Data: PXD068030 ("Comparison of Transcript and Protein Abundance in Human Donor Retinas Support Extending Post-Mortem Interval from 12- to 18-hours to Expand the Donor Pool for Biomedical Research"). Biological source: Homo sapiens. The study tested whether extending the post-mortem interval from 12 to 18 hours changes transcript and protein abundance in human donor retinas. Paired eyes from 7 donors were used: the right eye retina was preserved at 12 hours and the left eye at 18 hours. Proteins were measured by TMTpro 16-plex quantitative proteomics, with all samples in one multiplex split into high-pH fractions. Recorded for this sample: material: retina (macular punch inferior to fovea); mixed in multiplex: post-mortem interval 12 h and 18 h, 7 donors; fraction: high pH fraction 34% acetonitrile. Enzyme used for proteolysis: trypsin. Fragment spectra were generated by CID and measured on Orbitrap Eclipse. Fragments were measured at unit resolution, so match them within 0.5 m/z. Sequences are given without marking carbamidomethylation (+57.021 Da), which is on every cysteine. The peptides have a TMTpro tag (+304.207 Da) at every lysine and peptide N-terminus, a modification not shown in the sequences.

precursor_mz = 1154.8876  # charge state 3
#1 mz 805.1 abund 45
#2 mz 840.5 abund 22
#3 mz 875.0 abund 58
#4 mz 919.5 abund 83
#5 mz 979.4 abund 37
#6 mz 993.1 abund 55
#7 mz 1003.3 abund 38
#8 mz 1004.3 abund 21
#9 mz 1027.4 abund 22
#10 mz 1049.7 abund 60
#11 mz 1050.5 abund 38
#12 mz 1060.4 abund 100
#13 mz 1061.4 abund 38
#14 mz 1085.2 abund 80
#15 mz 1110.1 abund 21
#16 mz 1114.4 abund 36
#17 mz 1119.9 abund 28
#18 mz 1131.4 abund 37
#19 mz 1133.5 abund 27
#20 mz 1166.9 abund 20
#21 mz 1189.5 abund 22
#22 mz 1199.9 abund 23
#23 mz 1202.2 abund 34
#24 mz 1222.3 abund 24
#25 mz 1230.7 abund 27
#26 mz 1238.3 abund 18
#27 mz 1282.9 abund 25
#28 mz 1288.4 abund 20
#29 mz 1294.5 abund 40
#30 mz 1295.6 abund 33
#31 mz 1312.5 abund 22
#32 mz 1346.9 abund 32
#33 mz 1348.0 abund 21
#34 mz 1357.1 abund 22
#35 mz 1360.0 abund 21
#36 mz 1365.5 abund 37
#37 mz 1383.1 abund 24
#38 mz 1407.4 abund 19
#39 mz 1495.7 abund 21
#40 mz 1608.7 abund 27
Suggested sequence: NQMSTIAGDCLLSAAFIAYAGYFDQQM(+15.99)R
Reliability: 0.90
Monoisotopic mass: 3461.6379 Da; Precursor mass error: +0.9 ppm; From protein: Cytoplasmic dynein 1 heavy chain 1 (DYNC1H1, Q14204); Protein positions: 3498-3525; Species: Homo sapiens; Precursor neutral mass: 3461.641 Da
Peaks accounted for: 875.0: b14-H2O(2+); 919.5: b15(2+); 979.4: b6; 993.1: b16(2+); 1003.3: y7; 1004.3: y7 13C; 1049.7: b17(2+); 1060.4: y8; 1061.4: y8 13C; 1085.2: b18(2+); 1131.4: y9; 1166.9: b19(2+); 1202.2: b20(2+); 1230.7: b21(2+); 1294.5: y10; 1295.6: y10 13C; 1312.5: b22(2+); 1365.5: y11; 1495.7: b11; 1608.7: b12